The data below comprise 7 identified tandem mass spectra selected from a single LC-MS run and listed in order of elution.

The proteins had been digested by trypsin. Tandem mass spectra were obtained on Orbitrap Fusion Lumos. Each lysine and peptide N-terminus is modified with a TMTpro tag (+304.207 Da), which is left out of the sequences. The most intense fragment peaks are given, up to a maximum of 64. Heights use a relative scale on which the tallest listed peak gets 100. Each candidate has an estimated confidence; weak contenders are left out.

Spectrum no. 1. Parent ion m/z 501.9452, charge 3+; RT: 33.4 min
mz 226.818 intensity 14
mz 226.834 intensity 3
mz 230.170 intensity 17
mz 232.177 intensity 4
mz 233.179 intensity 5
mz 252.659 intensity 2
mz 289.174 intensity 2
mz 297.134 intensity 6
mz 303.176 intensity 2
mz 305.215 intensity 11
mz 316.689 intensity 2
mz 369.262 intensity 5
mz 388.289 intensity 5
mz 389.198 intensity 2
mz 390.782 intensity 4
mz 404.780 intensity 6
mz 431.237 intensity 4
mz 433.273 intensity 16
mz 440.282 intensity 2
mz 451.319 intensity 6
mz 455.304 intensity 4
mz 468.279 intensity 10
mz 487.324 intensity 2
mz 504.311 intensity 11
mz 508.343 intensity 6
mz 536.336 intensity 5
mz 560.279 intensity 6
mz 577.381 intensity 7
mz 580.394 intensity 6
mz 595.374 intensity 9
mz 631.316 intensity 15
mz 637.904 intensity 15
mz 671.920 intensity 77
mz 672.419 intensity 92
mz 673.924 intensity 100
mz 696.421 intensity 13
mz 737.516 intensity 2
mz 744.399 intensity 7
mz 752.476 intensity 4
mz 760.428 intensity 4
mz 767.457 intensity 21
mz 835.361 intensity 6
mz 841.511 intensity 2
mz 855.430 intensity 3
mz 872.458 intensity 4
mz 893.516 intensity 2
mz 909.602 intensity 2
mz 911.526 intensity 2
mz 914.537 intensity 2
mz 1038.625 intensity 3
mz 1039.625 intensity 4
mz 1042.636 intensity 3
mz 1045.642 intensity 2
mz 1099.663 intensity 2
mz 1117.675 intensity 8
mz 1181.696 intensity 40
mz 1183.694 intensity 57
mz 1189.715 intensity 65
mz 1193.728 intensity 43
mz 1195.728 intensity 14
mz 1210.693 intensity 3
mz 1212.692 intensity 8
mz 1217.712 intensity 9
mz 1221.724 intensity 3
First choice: QAQQLAEQQR
Posterior probability: 0.90
Alternative assignments: nothing close
Formula: C56[13C]7H107N19[15N]2O21
Bond coverage: 8 of 9
Stretches of unproven order: Q9-R10
Labelled peaks:
ion	m/z
y2	303.18
y3	431.24
y4	560.28
y5	631.32
y6	744.40
y7	872.46
b1	433.27
b2	504.31
b4	760.43
y7-NH3	855.43
whole tag	305.22

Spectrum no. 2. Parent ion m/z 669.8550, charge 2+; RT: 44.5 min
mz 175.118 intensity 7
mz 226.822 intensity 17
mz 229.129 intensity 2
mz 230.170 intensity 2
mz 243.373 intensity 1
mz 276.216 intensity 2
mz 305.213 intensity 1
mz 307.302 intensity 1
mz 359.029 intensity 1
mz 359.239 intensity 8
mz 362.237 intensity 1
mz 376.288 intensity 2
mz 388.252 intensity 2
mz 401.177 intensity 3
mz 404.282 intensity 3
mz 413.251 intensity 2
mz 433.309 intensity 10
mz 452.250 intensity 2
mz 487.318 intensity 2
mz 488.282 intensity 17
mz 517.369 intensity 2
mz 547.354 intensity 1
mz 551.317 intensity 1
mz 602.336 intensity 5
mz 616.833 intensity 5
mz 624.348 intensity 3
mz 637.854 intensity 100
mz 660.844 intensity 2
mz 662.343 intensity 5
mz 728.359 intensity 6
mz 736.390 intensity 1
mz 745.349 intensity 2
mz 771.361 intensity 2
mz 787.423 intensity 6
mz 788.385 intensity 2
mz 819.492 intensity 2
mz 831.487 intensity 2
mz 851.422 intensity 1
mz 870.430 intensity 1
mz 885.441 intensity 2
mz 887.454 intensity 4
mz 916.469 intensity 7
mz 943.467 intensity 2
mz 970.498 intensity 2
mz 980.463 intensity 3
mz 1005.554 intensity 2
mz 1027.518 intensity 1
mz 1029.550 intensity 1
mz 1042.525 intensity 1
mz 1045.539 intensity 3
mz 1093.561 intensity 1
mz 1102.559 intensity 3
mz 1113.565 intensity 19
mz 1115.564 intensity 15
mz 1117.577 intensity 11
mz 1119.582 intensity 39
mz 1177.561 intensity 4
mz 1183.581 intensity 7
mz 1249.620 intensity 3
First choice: M(ox)VNADELAR
Posterior probability: 0.90
Alternative assignments: nothing close
Formula: C49[13C]7H96N14[15N]2O19S
Bond coverage: 6 of 8
Stretches of unproven order: N3-A4, L7-A8
Labelled peaks:
ion	m/z
y1	175.12
y3	359.24
y4	488.28
y7	788.39
y8	887.45
b1	452.25
b2	551.32
b4	736.39
b5	851.42
b6	980.46
y2-NH3	229.13
y7-NH3	771.36
y8-NH3	870.43
b2-CH4SO	487.32
b5-CH4SO	787.42
b6-CH4SO	916.47
b7-CH4SO	1029.55
precursor-CH4SO++	637.85
precursor-H2O++	660.84
whole tag	305.21

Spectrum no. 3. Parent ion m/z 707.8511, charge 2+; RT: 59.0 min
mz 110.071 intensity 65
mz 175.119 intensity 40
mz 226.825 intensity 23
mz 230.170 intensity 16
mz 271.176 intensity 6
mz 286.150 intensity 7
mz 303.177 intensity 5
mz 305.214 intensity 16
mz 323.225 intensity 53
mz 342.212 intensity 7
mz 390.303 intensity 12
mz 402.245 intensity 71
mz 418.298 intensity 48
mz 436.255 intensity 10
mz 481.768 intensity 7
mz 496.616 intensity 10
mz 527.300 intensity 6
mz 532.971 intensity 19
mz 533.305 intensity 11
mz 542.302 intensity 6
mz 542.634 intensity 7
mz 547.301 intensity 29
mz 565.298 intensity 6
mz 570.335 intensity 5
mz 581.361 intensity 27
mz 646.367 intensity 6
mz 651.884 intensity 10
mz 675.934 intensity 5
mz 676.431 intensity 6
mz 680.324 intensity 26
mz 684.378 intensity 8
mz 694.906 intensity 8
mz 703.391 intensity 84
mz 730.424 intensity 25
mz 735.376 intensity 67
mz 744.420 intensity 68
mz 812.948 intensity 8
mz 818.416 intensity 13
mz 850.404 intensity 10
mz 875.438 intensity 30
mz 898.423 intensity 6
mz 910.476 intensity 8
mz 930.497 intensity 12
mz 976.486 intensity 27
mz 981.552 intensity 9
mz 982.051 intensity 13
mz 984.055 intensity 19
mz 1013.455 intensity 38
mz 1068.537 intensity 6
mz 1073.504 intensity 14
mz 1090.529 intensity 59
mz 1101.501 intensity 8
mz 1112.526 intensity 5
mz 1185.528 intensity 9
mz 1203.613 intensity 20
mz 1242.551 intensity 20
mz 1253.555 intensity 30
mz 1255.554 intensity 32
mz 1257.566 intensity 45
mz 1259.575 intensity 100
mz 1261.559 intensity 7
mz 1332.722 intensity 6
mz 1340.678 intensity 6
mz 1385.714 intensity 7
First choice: MEDAFDVQR
Posterior probability: 0.99
Alternative assignments: nothing close
Formula: C54[13C]7H96N14[15N]2O20S
Bond coverage: 7 of 8
Stretches of unproven order: A4-F5
Labelled peaks:
ion	m/z
y1	175.12
y2	303.18
y3	402.25
y6	735.38
y7	850.40
b1	436.26
b2	565.30
b3	680.32
b5	898.42
b6	1013.46
b7	1112.53
y2-NH3	286.15
whole tag	305.21
Another precursor seems to contribute: KGFLASPENPQGIR, charge 3, m/z 708.08; its peaks: y5 570.34, y6 684.38, y8 910.48, y10 1068.54, y13 1385.71

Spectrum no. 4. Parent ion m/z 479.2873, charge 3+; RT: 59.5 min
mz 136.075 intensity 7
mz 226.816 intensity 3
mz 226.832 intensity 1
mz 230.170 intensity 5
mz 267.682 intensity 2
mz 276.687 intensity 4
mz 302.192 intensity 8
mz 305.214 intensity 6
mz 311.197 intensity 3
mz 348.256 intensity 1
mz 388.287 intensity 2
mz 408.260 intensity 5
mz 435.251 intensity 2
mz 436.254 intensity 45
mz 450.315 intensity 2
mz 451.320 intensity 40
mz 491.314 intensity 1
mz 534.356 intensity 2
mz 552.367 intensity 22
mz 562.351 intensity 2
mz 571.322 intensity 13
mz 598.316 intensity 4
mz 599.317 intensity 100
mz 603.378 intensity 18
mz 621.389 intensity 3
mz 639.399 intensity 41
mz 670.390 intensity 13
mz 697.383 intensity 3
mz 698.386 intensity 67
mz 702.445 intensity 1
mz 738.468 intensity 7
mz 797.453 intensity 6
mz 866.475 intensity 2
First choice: MYVVSTK
Posterior probability: 0.99
Alternative assignments: nothing close
Formula: C53[13C]14H112N10[15N]4O17S
Bond coverage: 6 of 6
Stretches of unproven order: none
Labelled peaks:
ion	m/z
y1	451.32
y2	552.37
y2++	276.69
y3	639.40
y4	738.47
b1	436.25
b2	599.32
b3	698.39
b4	797.45
y2-H2O	534.36
y2-H2O++	267.68
y3-H2O	621.39
y3-H2O++	311.20
b5-H2O	866.48
a1	408.26
a2	571.32
a3	670.39
imm. Y	136.08
whole tag	305.21

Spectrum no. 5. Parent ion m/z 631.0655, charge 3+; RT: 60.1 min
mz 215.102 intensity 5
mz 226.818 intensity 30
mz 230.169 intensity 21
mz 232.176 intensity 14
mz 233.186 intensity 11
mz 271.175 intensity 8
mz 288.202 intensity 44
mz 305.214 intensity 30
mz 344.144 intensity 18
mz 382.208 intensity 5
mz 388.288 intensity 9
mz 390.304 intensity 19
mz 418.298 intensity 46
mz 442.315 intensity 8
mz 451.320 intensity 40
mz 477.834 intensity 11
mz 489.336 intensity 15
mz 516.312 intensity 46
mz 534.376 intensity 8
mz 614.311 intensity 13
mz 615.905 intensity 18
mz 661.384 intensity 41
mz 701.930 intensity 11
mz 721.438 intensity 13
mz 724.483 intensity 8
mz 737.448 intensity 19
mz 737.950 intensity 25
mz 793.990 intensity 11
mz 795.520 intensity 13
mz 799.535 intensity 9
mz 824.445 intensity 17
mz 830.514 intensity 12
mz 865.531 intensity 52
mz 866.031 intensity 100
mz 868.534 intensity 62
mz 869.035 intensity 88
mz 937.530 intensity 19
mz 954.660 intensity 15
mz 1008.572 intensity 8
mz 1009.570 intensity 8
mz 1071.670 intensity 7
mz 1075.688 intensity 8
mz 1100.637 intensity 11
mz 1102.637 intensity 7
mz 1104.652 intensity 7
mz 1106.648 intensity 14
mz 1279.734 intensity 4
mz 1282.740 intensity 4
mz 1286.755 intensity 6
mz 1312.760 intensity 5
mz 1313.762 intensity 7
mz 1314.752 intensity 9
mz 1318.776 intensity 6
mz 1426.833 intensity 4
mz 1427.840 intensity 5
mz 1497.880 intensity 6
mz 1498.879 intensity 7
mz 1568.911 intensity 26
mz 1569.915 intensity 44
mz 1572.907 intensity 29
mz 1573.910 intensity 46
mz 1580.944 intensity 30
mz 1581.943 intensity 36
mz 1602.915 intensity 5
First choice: IAGDYIAKK
Posterior probability: 0.99
Alternative assignments: nothing close
Formula: C69[13C]21H150N14[15N]6O22
Bond coverage: 7 of 8
Stretches of unproven order: G3-D4
Labelled peaks:
ion	m/z
y1	451.32
y2++	442.32
y3	954.66
y3++	477.83
y4++	534.38
y5++	615.91
y7++	701.93
y8++	737.45
b1	418.30
b2	489.34
b4	661.38
b5	824.45
b6	937.53
b7	1008.57
a1	390.30
whole tag	305.21
y8++ isotope	737.95
b7 isotope	1009.57

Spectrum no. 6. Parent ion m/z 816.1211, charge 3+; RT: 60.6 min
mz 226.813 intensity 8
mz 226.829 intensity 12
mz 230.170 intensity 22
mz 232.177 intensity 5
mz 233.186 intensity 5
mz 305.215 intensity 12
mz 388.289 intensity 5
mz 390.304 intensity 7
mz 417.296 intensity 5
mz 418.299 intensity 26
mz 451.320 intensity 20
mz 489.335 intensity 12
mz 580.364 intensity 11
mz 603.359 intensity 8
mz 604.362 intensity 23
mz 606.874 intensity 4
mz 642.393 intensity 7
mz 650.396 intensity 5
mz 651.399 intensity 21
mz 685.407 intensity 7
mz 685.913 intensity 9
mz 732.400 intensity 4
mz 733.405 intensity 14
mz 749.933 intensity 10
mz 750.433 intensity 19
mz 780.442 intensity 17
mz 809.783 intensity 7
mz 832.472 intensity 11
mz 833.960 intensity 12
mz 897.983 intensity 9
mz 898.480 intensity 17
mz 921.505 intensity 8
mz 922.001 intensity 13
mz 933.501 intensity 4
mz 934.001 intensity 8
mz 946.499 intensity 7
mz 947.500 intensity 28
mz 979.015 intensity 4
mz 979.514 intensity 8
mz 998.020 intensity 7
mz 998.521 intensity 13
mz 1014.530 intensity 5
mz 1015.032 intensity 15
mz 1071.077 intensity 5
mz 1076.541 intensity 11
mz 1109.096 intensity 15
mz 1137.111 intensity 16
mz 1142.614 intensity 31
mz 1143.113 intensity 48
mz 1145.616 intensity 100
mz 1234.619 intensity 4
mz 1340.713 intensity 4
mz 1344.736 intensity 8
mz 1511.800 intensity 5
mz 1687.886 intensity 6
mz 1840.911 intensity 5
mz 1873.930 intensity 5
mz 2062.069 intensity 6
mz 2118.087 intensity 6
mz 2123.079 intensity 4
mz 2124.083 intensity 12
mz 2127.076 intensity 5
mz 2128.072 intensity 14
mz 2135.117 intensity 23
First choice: LADEVDESAKEAEK
Posterior probability: 0.99
Alternative assignments: nothing close
Formula: C87[13C]21H179N19[15N]6O37
Bond coverage: 13 of 13
Stretches of unproven order: none
Labelled peaks:
ion	m/z
y1	451.32
y2	580.36
y3	651.40
y4	780.44
y5++	606.87
y6++	642.39
y7++	685.91
y8++	750.43
y11++	922.00
y12++	979.51
y13++	1015.03
b1	418.30
b2	489.34
b3	604.36
b4	733.41
b5	832.47
b6	947.50
b7	1076.54
b9	1234.62
b10++	833.96
b11++	898.48
b12++	934.00
b13++	998.52
a1	390.30
whole tag	305.22

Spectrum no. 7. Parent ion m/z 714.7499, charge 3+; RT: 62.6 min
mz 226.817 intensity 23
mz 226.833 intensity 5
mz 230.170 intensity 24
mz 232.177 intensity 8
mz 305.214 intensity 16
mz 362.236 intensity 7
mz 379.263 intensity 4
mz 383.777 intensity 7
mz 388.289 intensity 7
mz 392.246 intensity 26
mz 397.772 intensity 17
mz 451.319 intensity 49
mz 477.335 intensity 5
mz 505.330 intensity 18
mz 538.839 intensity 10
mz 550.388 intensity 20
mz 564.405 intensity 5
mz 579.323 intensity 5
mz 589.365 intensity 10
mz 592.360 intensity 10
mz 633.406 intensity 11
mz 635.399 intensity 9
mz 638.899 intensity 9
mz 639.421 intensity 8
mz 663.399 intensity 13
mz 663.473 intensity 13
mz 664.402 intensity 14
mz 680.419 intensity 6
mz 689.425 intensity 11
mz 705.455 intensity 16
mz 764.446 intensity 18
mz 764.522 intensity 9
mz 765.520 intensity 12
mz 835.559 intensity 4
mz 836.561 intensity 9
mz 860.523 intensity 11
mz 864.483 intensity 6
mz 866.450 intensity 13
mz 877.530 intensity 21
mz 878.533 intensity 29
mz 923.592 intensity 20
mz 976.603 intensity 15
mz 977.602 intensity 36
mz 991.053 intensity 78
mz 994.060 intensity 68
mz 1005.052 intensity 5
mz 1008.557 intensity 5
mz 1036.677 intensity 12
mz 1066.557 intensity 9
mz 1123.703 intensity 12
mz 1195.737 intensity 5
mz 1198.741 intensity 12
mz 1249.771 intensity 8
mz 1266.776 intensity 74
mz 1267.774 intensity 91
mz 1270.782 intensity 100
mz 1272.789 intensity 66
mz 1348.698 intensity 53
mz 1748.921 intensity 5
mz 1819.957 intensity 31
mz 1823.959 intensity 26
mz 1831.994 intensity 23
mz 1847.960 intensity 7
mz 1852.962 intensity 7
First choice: GKPGQTVTWYQLR
Posterior probability: 0.90
Alternative assignments: nothing close
Formula: C86[13C]14H158N22[15N]4O25
Bond coverage: 7 of 12
Stretches of unproven order: P3-Q5, Y10-R13
Labelled peaks:
ion	m/z
y4	579.32
y6	866.45
y8	1066.56
y11	1348.70
b1	362.24
b2++	397.77
b5++	538.84
b6++	589.37
b7++	638.90
b8++	689.43
b8-H2O++	680.42
whole tag	305.21
Another precursor seems to contribute: SISATLVK, charge 2, m/z 713.96; its peaks: y1 451.32, b2 505.33, y2 550.39, b3 592.36, b4 663.40, y3 663.47, b5 764.45, y4 764.52, y5 835.56, b6 877.53, b7 976.60